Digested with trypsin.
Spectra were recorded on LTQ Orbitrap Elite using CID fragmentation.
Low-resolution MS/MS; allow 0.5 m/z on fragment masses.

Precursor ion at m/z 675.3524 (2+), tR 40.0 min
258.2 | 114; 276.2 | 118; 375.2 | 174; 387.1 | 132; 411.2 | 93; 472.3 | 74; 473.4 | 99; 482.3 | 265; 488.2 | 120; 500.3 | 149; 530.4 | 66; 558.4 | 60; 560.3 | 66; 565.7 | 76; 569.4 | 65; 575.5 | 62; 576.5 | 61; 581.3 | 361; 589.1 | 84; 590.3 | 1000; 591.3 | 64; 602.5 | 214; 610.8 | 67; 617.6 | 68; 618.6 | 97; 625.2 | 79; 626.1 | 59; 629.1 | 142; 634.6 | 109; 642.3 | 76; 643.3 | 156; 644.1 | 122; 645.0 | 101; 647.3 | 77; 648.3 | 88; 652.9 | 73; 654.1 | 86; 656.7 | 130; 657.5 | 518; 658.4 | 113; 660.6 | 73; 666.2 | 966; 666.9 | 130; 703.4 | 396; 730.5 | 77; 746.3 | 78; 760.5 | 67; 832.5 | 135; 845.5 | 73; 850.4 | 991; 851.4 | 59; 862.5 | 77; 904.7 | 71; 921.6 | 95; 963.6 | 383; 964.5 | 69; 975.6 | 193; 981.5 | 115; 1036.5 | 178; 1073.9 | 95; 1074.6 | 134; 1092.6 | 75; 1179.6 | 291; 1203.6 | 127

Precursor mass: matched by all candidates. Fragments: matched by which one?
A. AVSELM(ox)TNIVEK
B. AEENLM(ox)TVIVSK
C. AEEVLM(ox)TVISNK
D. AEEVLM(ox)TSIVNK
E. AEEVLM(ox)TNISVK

A (AVSELM(ox)TNIVEK). Matched b and y ions by option: 19 for A, 3 for B, 4 for C, 5 for D and 5 for E.

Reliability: 0.99
Ion assignments:
590.3 → y10^2
850.4 → y7
666.2 → precursor-H2O^2
703.4 → y6
963.6 → y8
581.3 → y10-H2O^2
1179.6 → y10
482.3 → b5-H2O
602.5 → y5
975.6 → b9
375.2 → y3
500.3 → b5
832.5 → y7-H2O
1074.6 → b10
387.1 → b4
1203.6 → b11
488.2 → y4
276.2 → y2
258.2 → b3
473.4 → y8-H2O^2
647.3 → b6
730.5 → b7-H2O
862.5 → b8
1092.6 → y9
472.3 → a5
845.5 → b8-NH3
964.5 → y8 iso1
851.4 → y7 iso1